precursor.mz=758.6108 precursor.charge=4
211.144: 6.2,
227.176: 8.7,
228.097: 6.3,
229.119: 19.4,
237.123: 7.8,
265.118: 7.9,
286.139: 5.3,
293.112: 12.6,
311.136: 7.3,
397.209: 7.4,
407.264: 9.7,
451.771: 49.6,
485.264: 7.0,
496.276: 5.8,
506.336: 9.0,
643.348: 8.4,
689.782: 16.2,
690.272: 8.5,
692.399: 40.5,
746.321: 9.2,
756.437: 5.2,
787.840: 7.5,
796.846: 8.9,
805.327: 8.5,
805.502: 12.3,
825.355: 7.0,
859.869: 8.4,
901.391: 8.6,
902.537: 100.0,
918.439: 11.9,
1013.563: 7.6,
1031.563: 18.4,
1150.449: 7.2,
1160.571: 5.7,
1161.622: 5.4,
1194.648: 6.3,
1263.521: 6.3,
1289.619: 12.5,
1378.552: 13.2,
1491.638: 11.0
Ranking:
1. VEGNDSSFHEFEITGSTYEPIGEVFLK: 90%
PTMs: none; Calculated mass: 3030.4135 Da; Precursor mass error: +0.2 ppm; Species: Psylliodes chrysocephalus; Stretches of unproven order: V1-E2, N4-E12, S16-T17, P20-I21, G22-E23, F25-K27
Assignments:
211.144 → PI internal
229.119 → b2
237.123 → TY-CO internal
265.118 → TY internal
286.139 → b3
293.112 → YE internal
397.209 → EPIG internal
407.264 → y3
451.771 → y8(2+)
496.276 → PIGEV internal
506.336 → y4
643.348 → PIGEVF internal
689.782 → b12(2+)
692.399 → y6
746.321 → b13(2+)
787.840 → b14-H2O(2+)
796.846 → b14(2+)
825.355 → b15(2+)
859.869 → b16-H2O(2+)
902.537 → y8
1013.563 → y9-H2O
1031.563 → y9
1194.648 → y10
1378.552 → b12
1491.638 → b13

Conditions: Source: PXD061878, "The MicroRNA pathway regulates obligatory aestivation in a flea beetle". The sample under study is from Psylliodes chrysocephalus. Digestion of the proteins employed trypsin. Instrument: Q Exactive; fragmentation: HCD.